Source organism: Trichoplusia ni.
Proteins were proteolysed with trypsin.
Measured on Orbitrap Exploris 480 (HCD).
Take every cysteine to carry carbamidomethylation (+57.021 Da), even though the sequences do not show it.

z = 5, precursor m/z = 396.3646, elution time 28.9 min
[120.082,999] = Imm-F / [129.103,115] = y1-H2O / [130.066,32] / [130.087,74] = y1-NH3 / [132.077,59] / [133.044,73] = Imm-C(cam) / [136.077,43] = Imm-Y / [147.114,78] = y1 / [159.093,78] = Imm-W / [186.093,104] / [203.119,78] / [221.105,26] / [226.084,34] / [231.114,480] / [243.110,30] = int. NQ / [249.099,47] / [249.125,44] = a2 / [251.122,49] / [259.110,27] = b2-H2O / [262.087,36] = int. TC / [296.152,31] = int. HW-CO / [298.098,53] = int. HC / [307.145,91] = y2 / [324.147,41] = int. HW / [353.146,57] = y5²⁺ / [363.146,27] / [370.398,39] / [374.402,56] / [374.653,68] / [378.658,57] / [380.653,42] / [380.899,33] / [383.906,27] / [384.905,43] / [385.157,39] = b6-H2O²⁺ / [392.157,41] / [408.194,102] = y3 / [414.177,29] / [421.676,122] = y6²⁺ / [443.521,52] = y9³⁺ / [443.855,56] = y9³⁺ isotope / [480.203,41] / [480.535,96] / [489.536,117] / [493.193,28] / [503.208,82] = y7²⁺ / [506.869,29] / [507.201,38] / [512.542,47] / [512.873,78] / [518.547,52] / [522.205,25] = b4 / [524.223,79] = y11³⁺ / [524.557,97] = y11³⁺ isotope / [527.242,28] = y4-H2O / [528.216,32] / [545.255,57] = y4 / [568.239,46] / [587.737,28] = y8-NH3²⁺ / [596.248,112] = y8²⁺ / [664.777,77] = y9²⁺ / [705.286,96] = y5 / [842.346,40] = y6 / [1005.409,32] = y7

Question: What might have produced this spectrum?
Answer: EFMNQHWYHCHTCK
Match confidence: confident, 99%
Next best: n/a

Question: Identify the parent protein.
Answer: Protein purity of essence (LOC113494523, A0A7E5VK81), residues 1750 to 1763.

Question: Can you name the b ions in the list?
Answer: b4.

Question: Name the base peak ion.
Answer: m/z 120.082 corresponds to Imm-F, i.e. the immonium ion of phenylalanine.

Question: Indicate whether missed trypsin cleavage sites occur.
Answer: No, none.